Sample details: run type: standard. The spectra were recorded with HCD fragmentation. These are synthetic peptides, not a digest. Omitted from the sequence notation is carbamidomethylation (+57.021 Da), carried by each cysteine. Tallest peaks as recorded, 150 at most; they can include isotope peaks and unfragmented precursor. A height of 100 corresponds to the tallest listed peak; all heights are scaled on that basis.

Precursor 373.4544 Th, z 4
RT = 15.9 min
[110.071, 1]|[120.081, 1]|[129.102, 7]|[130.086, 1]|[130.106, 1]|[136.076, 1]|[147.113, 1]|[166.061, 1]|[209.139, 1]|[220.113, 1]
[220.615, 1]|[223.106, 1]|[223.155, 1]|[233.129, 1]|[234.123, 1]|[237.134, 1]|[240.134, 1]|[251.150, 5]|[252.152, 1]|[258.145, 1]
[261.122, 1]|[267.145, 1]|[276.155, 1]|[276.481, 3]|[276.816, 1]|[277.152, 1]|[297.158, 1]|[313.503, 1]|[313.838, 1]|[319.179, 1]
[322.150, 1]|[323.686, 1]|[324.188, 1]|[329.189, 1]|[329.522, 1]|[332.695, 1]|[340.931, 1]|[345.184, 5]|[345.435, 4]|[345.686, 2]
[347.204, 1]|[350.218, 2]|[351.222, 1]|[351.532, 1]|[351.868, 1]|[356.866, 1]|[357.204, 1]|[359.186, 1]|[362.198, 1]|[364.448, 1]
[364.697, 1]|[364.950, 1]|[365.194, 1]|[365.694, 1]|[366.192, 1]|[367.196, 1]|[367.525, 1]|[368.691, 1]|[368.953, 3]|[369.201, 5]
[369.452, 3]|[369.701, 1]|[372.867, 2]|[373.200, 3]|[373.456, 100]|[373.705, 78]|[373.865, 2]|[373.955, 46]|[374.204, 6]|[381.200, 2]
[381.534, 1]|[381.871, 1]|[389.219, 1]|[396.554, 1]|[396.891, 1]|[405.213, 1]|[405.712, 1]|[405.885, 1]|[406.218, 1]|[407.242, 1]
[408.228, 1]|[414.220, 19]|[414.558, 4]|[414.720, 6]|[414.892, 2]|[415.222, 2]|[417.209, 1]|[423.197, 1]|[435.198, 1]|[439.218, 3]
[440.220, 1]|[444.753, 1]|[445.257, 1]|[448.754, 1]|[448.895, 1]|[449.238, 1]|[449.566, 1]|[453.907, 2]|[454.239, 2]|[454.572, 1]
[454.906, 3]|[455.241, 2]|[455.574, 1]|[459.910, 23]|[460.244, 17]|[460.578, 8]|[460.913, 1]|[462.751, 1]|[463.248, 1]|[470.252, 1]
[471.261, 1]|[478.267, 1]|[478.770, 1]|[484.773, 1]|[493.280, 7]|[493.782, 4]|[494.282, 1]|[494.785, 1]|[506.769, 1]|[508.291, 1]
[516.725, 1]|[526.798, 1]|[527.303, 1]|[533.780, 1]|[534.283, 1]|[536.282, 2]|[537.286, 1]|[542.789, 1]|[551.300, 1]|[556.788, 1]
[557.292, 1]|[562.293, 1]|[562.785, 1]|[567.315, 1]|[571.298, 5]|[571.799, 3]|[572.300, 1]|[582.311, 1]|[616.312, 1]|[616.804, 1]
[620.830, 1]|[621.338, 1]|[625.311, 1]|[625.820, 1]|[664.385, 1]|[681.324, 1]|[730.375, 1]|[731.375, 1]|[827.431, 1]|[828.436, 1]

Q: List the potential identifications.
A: LHVGEKPYKYEK
P(correct): 0.99
Also possible: none in contention

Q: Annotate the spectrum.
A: {"147.11": "y(1)", "276.16": "y(2)", "439.22": "y(3)", "220.11": "y(3) 2+", "567.32": "y(4)", "730.38": "y(5)", "365.69": "y(5) 2+", "827.43": "y(6)", "414.22": "y(6) 2+", "276.48": "y(6) 3+", "478.27": "y(7) 2+", "319.18": "y(7) 3+", "542.79": "y(8) 2+", "362.20": "y(8) 3+", "571.30": "y(9) 2+", "381.20": "y(9) 3+", "620.83": "y(10) 2+", "459.91": "y(11) 3+", "345.18": "y(11) 4+", "251.15": "b(2)", "350.22": "b(3)", "407.24": "b(4)", "536.28": "b(5)", "664.39": "b(6)", "332.70": "b(6) 2+", "462.75": "b(8) 2+", "526.80": "b(9) 2+", "351.53": "b(9) 3+", "405.89": "b(10) 3+", "448.90": "b(11) 3+", "129.10": "y(1)-H2O", "130.09": "y(1)-NH3", "258.15": "y(2)-H2O", "405.21": "y(6)-H2O 2+", "533.78": "y(8)-H2O 2+", "562.29": "y(9)-H2O 2+", "562.79": "y(9)-NH3 2+", "323.69": "b(6)-H2O 2+", "223.16": "a(2)", "508.29": "a(5)", "368.95": "precursor-H2O 4+", "369.20": "precursor-NH3 4+", "373.46": "precursor 4+", "209.14": "internal HV-CO", "233.13": "internal PY-CO", "237.13": "internal HV", "261.12": "internal PY", "389.22": "internal KPY", "423.20": "internal HVGE", "681.32": "internal PYKYE", "110.07": "imm(H)", "136.08": "imm(Y)", "130.11": "y(1)-H2O isotope", "220.62": "y(3) 2+ isotope", "252.15": "b(2) isotope", "276.82": "y(6) 3+ isotope", "277.15": "y(6) 3+ 2nd isotope", "324.19": "b(6)-H2O 2+ isotope", "345.44": "y(11) 4+ isotope", "345.69": "y(11) 4+ 2nd isotope", "351.22": "b(3) isotope", "351.87": "b(9) 3+ isotope", "366.19": "y(5) 2+ isotope", "369.45": "precursor-NH3 4+ isotope", "369.70": "precursor-NH3 4+ 2nd isotope", "373.71": "precursor 4+ isotope", "373.96": "precursor 4+ 2nd isotope", "374.20": "precursor 4+ 3rd isotope", "381.53": "y(9) 3+ isotope", "381.87": "y(9) 3+ 2nd isotope", "405.71": "y(6)-H2O 2+ isotope", "414.72": "y(6) 2+ isotope", "415.22": "y(6) 2+ 2nd isotope", "440.22": "y(3) isotope", "460.24": "y(11) 3+ isotope", "460.58": "y(11) 3+ 2nd isotope", "460.91": "y(11) 3+ 3rd isotope", "463.25": "b(8) 2+ isotope", "478.77": "y(7) 2+ isotope", "527.30": "b(9) 2+ isotope", "534.28": "y(8)-H2O 2+ isotope", "537.29": "b(5) isotope", "571.80": "y(9) 2+ isotope", "572.30": "y(9) 2+ 2nd isotope", "731.38": "y(5) isotope", "828.44": "y(6) isotope"}